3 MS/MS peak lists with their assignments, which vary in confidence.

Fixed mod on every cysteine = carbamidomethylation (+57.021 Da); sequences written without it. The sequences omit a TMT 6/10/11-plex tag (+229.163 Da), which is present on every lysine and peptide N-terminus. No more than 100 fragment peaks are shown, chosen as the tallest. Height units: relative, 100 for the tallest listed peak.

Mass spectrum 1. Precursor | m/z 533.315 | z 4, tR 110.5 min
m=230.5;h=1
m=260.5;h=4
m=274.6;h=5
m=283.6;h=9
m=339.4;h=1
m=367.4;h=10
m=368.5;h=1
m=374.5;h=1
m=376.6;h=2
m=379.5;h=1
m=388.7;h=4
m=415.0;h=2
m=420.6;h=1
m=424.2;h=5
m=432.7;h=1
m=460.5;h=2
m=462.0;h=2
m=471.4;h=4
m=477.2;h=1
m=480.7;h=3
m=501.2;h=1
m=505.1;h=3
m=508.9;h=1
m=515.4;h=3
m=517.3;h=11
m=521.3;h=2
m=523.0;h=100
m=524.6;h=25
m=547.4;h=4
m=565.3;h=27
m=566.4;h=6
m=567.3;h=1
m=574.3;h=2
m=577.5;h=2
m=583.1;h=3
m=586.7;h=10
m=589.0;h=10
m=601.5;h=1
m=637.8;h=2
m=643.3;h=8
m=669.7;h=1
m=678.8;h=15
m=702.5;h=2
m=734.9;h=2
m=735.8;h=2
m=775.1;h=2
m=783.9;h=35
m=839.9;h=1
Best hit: HPTPLALGQFHTVTLLR, confident
Modified residues: only the fixed ones
Precursor neutral mass: 2129.231 Da
Peak labels:
* 523.0 = y14(3+)
* 783.9 = y14(2+)
* 565.3 = b3
* 678.8 = y12(2+)
* 367.4 = b1
* 586.7 = y10(2+)
* 589.0 = y16(3+)
* 283.6 = b3(2+)
* 643.3 = y11(2+)
* 566.4 = b3 M+1
* 547.4 = b3-H2O
* 702.5 = y6
* 734.9 = y13(2+)
* 368.5 = b1 M+1

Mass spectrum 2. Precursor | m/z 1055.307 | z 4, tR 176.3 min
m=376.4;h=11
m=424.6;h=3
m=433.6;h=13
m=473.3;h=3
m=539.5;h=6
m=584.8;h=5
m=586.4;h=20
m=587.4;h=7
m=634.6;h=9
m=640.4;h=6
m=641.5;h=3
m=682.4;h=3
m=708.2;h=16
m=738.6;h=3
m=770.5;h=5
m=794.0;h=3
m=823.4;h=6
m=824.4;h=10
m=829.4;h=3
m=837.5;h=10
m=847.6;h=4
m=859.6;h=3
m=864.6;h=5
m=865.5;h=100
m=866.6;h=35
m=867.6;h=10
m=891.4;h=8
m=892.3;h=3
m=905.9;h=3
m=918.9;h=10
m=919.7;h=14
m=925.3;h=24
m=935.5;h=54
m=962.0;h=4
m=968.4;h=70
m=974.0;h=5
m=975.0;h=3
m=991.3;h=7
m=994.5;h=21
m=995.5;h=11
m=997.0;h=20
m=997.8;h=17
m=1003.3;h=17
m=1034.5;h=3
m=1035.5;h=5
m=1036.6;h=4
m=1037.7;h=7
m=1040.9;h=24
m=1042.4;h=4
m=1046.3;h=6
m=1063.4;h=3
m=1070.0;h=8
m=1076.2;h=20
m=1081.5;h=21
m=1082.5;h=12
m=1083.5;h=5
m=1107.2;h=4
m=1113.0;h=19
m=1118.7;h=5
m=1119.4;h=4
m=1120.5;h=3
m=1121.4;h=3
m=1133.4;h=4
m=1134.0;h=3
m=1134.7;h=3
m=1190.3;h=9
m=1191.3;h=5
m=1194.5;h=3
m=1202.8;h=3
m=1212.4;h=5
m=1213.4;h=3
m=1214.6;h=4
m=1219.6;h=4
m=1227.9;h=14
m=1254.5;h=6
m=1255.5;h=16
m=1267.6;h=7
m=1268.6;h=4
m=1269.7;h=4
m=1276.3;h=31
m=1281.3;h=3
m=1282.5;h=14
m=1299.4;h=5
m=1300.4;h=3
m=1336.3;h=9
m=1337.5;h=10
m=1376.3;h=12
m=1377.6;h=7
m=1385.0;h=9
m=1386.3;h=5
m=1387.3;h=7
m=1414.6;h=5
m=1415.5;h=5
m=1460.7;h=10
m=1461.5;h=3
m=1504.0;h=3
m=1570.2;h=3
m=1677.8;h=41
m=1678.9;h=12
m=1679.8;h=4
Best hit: DQIPSPGLMVFPKPQTALEYTFSMSEPQTYK, confident
Modified residues: only the fixed ones
Precursor neutral mass: 4217.199 Da
Peak labels:
* 865.5 = y5
* 935.5 = y20(3+) or b13(2+)
* 1677.8 = b26(2+)
* 866.6 = y5 M+1
* 994.5 = y6
* 1081.5 = y7
* 586.4 = b3
* 1282.5 = y9-NH3
* 433.6 = y5(2+)
* 1082.5 = y7 M+1
* 376.4 = y1
* 995.5 = y6 M+1
* 1460.7 = b22(2+)
* 634.6 = b10(2+)
* 1190.3 = b18(2+)
* 1336.3 = b20(2+)
* 587.4 = b3 M+1
* 1267.6 = b10
* 1037.7 = b8
* 539.5 = y2
* 640.4 = y3
* 770.5 = b5
* 1268.6 = b10 M+1
* 473.3 = b2
* 1504.0 = b23(2+)
* 641.5 = y3 M+1

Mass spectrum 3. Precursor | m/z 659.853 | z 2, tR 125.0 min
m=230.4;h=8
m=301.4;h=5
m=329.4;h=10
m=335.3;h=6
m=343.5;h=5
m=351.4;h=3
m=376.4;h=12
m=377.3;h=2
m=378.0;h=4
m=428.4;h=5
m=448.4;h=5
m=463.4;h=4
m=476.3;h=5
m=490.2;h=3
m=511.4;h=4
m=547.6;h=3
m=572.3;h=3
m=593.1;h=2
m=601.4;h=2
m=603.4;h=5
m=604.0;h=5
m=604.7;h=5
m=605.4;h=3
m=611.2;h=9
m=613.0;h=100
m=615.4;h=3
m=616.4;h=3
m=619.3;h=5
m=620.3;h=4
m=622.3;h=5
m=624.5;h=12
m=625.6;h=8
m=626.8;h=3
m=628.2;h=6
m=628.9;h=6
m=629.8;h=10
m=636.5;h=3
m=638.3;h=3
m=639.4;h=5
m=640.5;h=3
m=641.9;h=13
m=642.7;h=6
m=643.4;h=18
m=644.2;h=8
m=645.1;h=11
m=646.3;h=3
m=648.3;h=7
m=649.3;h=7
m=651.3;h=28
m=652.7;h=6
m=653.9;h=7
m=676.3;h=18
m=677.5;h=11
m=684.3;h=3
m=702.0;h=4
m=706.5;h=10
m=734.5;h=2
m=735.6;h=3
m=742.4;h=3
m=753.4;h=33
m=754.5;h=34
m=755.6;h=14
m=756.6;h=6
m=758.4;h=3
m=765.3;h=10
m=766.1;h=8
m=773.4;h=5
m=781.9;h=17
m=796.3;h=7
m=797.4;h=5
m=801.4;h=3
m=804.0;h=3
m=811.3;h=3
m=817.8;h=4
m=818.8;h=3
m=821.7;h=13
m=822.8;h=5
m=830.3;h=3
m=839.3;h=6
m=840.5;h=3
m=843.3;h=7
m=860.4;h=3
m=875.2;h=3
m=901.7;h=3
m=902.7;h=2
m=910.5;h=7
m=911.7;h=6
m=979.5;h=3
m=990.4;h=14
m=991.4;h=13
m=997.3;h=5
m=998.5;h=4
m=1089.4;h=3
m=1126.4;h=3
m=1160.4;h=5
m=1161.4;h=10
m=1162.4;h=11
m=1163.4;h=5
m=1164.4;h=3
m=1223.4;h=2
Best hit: VFAEYASFR, likely
Precursor neutral mass: 1317.691 Da
Peak labels:
* 676.3 = b4
* 643.4 = y5
* 990.4 = y8
* 329.4 = b1
* 644.2 = y5 M+1
* 910.5 = b6
* 839.3 = b5
* 448.4 = a2
* 476.3 = b2
* 979.5 = b7-H2O
* 840.5 = b5 M+1

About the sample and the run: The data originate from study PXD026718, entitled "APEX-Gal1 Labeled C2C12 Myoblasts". Sampled organism(s): Mus musculus. Proteolytic enzyme: trypsin. Instrument: Orbitrap Fusion; fragmentation: CID. MS2 resolution: low (0.5 m/z tolerance).